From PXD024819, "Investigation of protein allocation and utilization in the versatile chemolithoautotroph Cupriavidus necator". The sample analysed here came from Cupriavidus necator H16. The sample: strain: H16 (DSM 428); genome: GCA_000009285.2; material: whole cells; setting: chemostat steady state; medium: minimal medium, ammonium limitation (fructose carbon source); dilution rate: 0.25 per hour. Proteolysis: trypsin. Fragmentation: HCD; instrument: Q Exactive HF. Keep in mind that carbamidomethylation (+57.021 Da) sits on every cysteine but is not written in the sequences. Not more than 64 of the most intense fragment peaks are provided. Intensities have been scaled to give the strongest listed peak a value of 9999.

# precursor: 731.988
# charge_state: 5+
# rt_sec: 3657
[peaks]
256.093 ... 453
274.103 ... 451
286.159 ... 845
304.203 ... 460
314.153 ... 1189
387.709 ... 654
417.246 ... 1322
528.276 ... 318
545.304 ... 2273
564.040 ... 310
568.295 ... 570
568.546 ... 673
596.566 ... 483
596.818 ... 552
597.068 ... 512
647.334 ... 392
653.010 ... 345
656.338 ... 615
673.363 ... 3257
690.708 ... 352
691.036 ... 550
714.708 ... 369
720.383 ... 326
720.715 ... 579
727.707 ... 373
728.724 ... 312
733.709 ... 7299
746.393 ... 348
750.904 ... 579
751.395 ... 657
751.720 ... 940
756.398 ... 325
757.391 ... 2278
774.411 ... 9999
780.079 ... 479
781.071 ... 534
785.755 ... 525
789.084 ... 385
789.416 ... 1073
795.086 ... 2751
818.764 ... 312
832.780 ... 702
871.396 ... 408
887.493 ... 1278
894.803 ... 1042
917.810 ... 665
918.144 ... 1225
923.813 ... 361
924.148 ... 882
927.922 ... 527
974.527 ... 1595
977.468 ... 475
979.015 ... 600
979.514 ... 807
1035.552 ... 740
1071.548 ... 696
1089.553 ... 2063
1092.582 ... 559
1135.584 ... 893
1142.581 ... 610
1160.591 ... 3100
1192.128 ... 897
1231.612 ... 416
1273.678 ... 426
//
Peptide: (+26.02)-MGVPVHVNIEEIRKPETDAQLIADSITQQLER (probable)
Modified residues: an acetaldehyde adduct on the N-terminus
Theoretical neutral mass: 3654.9039 Da
Backbone bonds with an ion: 15 of 31
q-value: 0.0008
Source protein: Small ribosomal subunit protein uS3 (rpsC, Q0K625)
Location: 95-126
Stretches of unproven order: M1-V3, P4-H6, V7-E11, I12-R13, K14-A19, L30-R32
Marked peaks: y(3) at 417.246 | y(4) at 545.304 | y(5) at 673.363 | y(6) at 774.411 | y(6)^2 at 387.709 | y(7) at 887.493 | y(8) at 974.527 | y(9) at 1089.553 | y(10) at 1160.591 | y(11) at 1273.678 | b(3) at 314.153 | b(6) at 647.334 | b(11) at 1231.612 | b(13)^2 at 750.904 | b(19)^2 at 1071.548 | b(19)^3 at 714.708 | b(20)^2 at 1135.584 | b(20)^3 at 757.391 | b(21)^2 at 1192.128 | b(21)^3 at 795.086 | b(22)^3 at 832.780 | b(24)^3 at 894.803 | b(25)^3 at 923.813 | y(4)-NH3 at 528.276 | y(5)-NH3 at 656.338 | y(6)-H2O at 756.398 | y(10)-H2O at 1142.581 | a(3) at 286.159 | internal-ADS-H2O at 256.093 | internal-ADS at 274.103 | b(25)^3 iso1 at 924.148